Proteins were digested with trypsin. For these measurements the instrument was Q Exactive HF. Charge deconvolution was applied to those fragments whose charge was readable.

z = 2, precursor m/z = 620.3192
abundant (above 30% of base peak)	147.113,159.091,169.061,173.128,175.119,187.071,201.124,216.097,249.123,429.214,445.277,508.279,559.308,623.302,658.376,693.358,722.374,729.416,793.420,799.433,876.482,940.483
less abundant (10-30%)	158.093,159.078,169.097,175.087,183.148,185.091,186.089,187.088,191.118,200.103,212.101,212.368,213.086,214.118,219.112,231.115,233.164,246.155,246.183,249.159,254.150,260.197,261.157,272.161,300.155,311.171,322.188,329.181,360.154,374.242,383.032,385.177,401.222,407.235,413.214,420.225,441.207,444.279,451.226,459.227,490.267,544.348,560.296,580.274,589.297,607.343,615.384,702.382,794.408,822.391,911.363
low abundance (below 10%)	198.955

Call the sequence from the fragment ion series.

Charge 2+ and m/z 620.3192 put the neutral mass of the precursor at 1238.624 Da.

With water plus a proton (19.018) as the starting point, the y ladder from the C-terminus reads:
y1 147.113: +128.095 = K
y2 260.197: +113.084 = L/I
y3 407.235: +147.038 = M(+15.99)
y4 508.279: +101.044 = T
y5 623.302: +115.023 = D
y6 722.374: +99.072 = V
y7 793.420: +71.046 = A
y8 940.483: +147.063 = F
From the last y ion up to MH+: 299.15 = tentatively L/I + W, order unknown

b-ion ladder, read starting at the N-terminus, from a single proton (1.007):
b? 187.071: +186.064 = tentatively W, or A + D, or E + G, order unknown
b? 300.155: +113.084 = L/I

Sequence with mass gaps: [186.064]LFAVDTM(+15.99)LK. Leu and Ile weigh the same, so both are written L.

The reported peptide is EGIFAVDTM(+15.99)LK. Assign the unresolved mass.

186.064: EG, 186.064 by calculation
Total: 1238.622 Da calculated, 1238.624 Da from the precursor.

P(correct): 0.99
Fragment annotation:
147.113,y1 +K
260.197,y2 +L
407.235,y3 +M(+15.99)
508.279,y4 +T
623.302,y5 +D
722.374,y6 +V
793.420,y7 +A
940.483,y8 +F
187.071,b2 +EG
300.155,b3 +I
444.279,y4-64
490.267,y4-18
559.308,y5-64
658.376,y6-64
729.416,y7-64
876.482,y8-64
169.061,b2-18
429.214,b4-18
159.078,a2
272.161,a3